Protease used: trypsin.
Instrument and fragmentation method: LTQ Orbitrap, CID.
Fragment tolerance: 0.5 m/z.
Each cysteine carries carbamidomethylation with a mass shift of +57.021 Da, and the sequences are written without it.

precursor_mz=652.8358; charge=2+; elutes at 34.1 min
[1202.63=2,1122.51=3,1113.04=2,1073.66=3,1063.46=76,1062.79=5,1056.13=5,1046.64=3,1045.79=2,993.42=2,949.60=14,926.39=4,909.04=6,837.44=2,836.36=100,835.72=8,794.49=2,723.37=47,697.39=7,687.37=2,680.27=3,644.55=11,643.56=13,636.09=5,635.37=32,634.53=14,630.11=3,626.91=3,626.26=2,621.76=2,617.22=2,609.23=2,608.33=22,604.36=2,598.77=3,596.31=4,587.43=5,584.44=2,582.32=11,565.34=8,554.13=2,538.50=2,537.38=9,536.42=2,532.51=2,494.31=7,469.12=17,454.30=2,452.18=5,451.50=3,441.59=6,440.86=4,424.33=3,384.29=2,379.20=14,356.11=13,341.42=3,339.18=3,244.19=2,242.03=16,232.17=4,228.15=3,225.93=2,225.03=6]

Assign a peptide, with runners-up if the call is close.
LQNILDNDFGR [secure, 99%]

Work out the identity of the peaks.
b_2-NH3+ = 225.03, y_2+ = 232.17, b_2+ = 242.03, b_3-NH3+ = 339.18, b_3+ = 356.11, y_3+ = 379.20, b_4-NH3+ = 452.18, b_4+ = 469.12, y_4+ = 494.31, b_5-NH3+ = 565.34, b_5+ = 582.32, y_10++ = 596.31, y_5+ = 608.33, y_5+ 13C = 609.23, precursor-H2O++ = 643.56, b_6-NH3+ = 680.27, b_6+ = 697.39, y_6+ = 723.37, b_7-NH3+ = 794.49, y_7+ = 836.36, y_7+ 13C = 837.44, b_8+ = 926.39, y_8+ = 949.60, y_9+ = 1063.46, b_9+ = 1073.66

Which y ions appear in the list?
y2, y3, y4, y5, y6, y7, y8, y9 and y10.